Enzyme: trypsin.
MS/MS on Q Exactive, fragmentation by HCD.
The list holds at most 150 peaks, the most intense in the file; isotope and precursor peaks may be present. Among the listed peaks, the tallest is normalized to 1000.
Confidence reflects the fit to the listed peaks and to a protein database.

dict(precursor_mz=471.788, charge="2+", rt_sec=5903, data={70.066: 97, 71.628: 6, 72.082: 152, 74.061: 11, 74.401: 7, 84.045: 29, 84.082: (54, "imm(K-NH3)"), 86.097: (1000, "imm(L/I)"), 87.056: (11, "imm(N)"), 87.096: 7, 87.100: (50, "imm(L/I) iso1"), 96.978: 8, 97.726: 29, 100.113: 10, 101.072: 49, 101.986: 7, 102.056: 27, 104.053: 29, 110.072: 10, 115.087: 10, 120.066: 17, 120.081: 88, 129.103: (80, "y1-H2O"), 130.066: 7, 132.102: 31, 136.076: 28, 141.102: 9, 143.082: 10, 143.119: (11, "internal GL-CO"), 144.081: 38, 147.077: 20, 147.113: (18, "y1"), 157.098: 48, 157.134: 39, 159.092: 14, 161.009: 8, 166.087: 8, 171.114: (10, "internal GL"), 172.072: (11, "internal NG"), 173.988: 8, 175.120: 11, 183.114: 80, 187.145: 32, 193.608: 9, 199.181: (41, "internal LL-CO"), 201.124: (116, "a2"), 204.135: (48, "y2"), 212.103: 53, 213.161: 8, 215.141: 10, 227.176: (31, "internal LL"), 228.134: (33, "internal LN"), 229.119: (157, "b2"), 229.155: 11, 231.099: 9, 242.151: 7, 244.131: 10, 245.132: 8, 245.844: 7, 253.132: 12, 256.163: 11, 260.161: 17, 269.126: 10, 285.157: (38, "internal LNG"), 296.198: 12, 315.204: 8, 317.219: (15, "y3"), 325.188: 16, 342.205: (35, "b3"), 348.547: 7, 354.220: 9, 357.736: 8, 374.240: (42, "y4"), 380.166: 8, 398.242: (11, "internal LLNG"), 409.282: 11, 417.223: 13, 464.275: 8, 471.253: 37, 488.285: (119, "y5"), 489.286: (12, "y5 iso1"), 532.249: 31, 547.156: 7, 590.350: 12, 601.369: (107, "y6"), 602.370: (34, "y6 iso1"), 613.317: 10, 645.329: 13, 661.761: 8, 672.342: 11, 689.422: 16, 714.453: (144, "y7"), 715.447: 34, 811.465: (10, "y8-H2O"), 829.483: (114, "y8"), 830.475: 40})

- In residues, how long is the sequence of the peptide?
  Peptide length = 9 residues.

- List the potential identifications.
  LDLLNGLGK - almost certain, 99%